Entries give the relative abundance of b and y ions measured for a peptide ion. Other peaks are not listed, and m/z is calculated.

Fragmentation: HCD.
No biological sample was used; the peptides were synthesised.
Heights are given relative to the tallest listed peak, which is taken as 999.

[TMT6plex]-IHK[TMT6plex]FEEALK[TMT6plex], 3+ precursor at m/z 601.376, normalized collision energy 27
343.254 539 b1
376.276 619 y1
419.289 420 b3²⁺
480.313 210 b2
489.360 270 y2
492.823 170 b4²⁺
557.345 420 b5²⁺
560.397 370 y3
621.866 410 b6²⁺
657.385 360 b7²⁺
661.908 340 y7²⁺
689.440 350 y4
713.927 240 b8²⁺
730.437 999 y8²⁺
818.482 260 y5
837.571 20 b3
965.551 480 y6
1242.725 50 b6
1313.762 50 b7
1322.808 30 y7
1426.846 30 b8

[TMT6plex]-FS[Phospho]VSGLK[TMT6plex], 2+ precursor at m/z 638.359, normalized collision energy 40
376.276 999 y1
377.239 869 b1
489.360 180 y2
544.237 70 b2
633.413 679 y4
732.482 340 y5
899.480 10 y6
900.443 20 b6

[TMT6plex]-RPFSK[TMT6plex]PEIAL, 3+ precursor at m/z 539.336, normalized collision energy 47
132.102 999 y1
193.639 217 b1²⁺
203.139 434 y2
315.700 43 b3²⁺
359.216 152 b4²⁺
386.271 825 b1
537.845 326 b5²⁺
586.371 152 b6²⁺
615.868 261 y9²⁺
630.393 217 b3
650.893 890 b7²⁺
717.424 543 b4
1230.729 65 y9

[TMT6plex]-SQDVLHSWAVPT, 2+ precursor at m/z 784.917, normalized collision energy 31
217.118 230 y2
316.187 20 y3
455.253 280 b6²⁺
498.769 589 b7²⁺
560.288 130 b3
562.790 140 y10²⁺
591.809 300 b8²⁺
626.820 40 y11²⁺
627.327 999 b9²⁺
659.356 130 b4
676.862 230 b10²⁺
772.440 430 b5
909.499 150 b6
996.531 70 b7
1124.573 20 y10
1182.610 30 b8
1253.648 110 b9
1352.716 100 b10

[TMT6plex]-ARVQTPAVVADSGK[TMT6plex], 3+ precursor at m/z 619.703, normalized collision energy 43
229.158 90 b2²⁺
260.668 20 y3²⁺
278.692 20 b3²⁺
301.207 20 b1
342.721 70 b4²⁺
376.276 190 y1
393.245 150 b5²⁺
433.297 280 y2
441.772 190 b6²⁺
457.308 60 b2
477.290 999 b7²⁺
520.329 699 y3
526.824 509 b8²⁺
556.377 40 b3
576.359 110 b9²⁺
587.337 10 y10²⁺
611.877 30 b10²⁺
635.356 420 y4
669.391 70 b11²⁺
684.435 40 b4
706.393 549 y5
785.483 70 b5
805.462 200 y6
882.536 20 b6
904.530 30 y7
953.573 260 b7
1052.641 120 b8
1072.620 30 y9
1151.710 10 b9
1337.774 20 b11

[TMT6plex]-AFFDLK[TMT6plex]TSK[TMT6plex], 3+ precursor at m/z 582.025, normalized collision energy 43
301.207 829 b1
376.276 290 y1
448.276 480 b2
461.310 110 y4²⁺
463.308 390 y2
517.852 999 y5²⁺
564.355 589 y3
575.366 100 y6²⁺
590.860 140 b6²⁺
595.344 200 b3
641.384 50 b7²⁺
648.900 150 y7²⁺
684.900 40 b8²⁺
710.371 969 b4
722.434 160 y8²⁺
823.455 140 b5
921.613 40 y4
1034.697 20 y5
1296.793 20 y7